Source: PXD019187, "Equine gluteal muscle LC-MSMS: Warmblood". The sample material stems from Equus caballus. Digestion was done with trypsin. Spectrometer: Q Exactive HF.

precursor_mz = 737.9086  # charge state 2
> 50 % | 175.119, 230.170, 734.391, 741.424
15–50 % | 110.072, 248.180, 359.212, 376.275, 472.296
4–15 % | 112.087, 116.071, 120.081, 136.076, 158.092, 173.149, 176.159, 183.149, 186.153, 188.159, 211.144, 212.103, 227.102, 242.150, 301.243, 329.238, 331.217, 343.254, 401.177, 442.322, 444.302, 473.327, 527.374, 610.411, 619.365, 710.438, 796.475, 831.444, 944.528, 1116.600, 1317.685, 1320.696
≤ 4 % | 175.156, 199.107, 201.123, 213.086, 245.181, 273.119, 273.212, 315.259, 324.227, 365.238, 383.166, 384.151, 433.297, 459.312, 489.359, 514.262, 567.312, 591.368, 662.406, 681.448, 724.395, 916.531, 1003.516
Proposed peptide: (tmt)-ELFDPIIQDR
Confidence: very strong
PTMs: a TMT 6/10/11-plex tag on the N-terminus
Chemical formula: C64[13C]4H108N15[15N]O20
Monoisotopic mass: 1473.8030 Da
Error: -0.3 ppm
Share of listed intensity explained: 65%
Organism: Equus caballus
Peak labels: 175.12 (y1); 741.42 (y6); 1003.52 (y8); 1116.60 (y9); 359.21 (b1); 472.30 (b2); 619.37 (b3); 734.39 (b4); 831.44 (b5); 944.53 (b6); 158.09 (y1-NH3); 273.12 (y2-NH3); 401.18 (y3-NH3); 514.26 (y4-NH3); 724.40 (y6-NH3); 331.22 (a1); 444.30 (a2); 591.37 (a3); 916.53 (a6); 183.15 (internal PI-CO); 211.14 (internal PI); 213.09 (internal DP); 242.15 (internal IQ); 324.23 (internal PII); 567.31 (internal PIIQD); 112.09 (R-NH3 immonium); 120.08 (F immonium); 230.17 (cleaved tag)